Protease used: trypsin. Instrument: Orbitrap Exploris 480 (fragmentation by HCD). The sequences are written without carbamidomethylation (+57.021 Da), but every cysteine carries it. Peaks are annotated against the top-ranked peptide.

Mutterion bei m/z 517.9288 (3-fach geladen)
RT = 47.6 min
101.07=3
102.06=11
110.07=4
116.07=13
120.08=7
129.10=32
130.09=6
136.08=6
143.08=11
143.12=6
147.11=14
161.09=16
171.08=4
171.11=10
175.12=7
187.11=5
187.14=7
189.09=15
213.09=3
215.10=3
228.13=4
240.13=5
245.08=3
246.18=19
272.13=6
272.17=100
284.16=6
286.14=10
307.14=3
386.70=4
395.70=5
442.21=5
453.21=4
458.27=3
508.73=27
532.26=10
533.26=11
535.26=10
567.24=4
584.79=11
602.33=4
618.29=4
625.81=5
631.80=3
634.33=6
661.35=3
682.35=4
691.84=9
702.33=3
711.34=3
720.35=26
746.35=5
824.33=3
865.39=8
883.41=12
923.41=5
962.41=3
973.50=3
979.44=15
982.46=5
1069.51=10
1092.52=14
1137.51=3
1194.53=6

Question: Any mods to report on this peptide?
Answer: None.

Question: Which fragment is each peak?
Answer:
175.12,y1 +R
272.17,y2 +P
602.33,y5 +SKD
973.50,y8 +EEI
625.81,y10(2+) +NY
682.35,y11(2+) +L
189.09,b2 +ST
171.08,b2-H2O
284.16,b3-H2O
631.80,b11-H2O(2+)
161.09,a2
102.06,imm(E)
136.08,imm(Y)

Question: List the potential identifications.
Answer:
1. STLNYEEISKDPR (secure)

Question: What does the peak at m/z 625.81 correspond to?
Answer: The peak at m/z 625.81 is y10(2+): the last 10 residues (NYEEISKDPR), charge 2+.

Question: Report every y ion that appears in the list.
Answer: y1, y2, y5, y8, y10 and y11.